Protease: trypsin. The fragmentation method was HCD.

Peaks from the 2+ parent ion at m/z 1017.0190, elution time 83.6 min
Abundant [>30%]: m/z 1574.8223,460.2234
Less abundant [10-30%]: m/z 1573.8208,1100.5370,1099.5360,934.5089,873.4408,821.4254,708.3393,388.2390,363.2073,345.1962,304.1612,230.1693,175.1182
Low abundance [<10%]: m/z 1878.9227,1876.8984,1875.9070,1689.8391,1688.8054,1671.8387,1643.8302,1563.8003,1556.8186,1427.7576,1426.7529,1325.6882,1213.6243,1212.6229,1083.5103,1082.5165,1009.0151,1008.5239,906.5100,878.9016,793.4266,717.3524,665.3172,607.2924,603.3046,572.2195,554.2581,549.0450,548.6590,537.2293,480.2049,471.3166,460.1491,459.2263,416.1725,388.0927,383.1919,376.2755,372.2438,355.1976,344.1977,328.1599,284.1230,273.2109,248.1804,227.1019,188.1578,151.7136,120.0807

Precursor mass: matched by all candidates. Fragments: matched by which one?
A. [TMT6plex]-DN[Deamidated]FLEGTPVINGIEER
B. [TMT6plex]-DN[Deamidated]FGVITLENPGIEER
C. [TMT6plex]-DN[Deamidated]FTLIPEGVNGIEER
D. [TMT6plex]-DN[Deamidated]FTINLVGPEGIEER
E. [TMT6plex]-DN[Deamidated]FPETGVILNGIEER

C = [TMT6plex]-DN[Deamidated]FTLIPEGVNGIEER. b and y ions matched to peaks: 9 for A, 8 for B, 15 for C, 12 for D and 9 for E.

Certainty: confident, 99%
Fragment annotation: 460.2234: b2 | 345.1962: b1 | 1099.5360: y10 | 230.1693: intact tag | 821.4254: b5 | 304.1612: y2 | 175.1182: y1 | 934.5089: b6 | 873.4408: y8 | 708.3393: b4 | 1573.8208: y14 | 607.2924: b3 | 284.1230: internal PEG | 793.4266: a5 | 1213.6243: y11 isotope | 1083.5103: y10-NH3 isotope | 906.5100: a6 | 1082.5165: y10-NH3 | 1212.6229: y11 | 603.3046: y5 | 717.3524: y6 | 1426.7529: y13 | 554.2581: internal PEGVNG | 383.1919: internal PEGV | 328.1599: internal GVNG | 227.1019: internal PE | 416.1725: y3-NH3 | 120.0807: Imm-F